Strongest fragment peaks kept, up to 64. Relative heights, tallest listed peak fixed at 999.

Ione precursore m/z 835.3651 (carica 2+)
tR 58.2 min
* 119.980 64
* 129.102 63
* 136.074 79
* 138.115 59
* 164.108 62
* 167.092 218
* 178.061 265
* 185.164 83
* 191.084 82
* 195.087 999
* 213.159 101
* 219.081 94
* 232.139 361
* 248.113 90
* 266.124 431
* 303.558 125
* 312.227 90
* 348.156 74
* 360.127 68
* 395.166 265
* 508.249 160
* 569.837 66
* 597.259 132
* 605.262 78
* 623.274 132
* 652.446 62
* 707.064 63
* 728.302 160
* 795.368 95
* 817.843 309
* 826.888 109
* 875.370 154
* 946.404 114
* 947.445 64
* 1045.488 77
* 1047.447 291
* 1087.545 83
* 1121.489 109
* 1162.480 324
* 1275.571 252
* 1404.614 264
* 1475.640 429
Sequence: GHAELDTAFMYSDGR
Match probability: 99%
Mods: none
Mass error: -2.7 ppm
Intensity explained: 70%
Protein match: Aldo-keto reductase family 7 member A2 (AKR7A2, A0AAA9S338)
Organism: Bos taurus
Stretches of unproven order: G1-H2, Y11-D13, G14-R15
Assigned peaks:
232.139	y(2)
597.259	y(5)
728.302	y(6)
875.370	y(7)
946.404	y(8)
1047.447	y(9)
1162.480	y(10)
1275.571	y(11)
1404.614	y(12)
1475.640	y(13)
195.087	b(2)
266.124	b(3)
395.166	b(4)
508.249	b(5)
623.274	b(6)
795.368	b(8)
248.113	b(3)-H2O
605.262	b(6)-H2O
167.092	a(2)
136.074	imm Y

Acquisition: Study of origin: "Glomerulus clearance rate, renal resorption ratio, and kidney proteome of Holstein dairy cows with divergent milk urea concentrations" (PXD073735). Sample: Bos taurus. Peptides were generated by digestion with trypsin. MS used: Q Exactive HF.